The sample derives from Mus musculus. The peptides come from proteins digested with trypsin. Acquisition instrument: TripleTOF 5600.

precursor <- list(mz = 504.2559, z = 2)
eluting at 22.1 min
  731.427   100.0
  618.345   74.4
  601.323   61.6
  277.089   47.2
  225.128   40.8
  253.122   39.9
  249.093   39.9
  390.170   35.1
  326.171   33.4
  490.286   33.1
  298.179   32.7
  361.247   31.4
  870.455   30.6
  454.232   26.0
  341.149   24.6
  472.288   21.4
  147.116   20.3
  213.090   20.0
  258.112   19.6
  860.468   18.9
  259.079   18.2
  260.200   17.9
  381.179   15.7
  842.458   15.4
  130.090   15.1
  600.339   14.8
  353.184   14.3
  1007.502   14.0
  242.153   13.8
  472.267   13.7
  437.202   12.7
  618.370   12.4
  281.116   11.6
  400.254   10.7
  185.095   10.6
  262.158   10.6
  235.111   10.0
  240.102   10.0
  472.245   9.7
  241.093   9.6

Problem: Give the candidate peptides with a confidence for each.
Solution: M(ox)ELQETIK 99%

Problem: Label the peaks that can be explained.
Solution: 260.20 -> y2, 361.25 -> y3, 490.29 -> y4, 618.35 -> y5, 731.43 -> y6, 860.47 -> y7, 277.09 -> b2, 390.17 -> b3, 600.34 -> y5-18, 601.32 -> y5-17, 842.46 -> y7-18, 259.08 -> b2-18, 326.17 -> b3-64, 454.23 -> b4-64, 249.09 -> a2, 1007.50 -> prec

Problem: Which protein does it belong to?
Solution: NADH dehydrogenase [ubiquinone] 1 alpha subcomplex subunit 6 (Ndufa6, Q9CQZ5), residues 91 to 98.

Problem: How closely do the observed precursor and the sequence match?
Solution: We calculate m/z 504.2575, so the error is -3.2 ppm.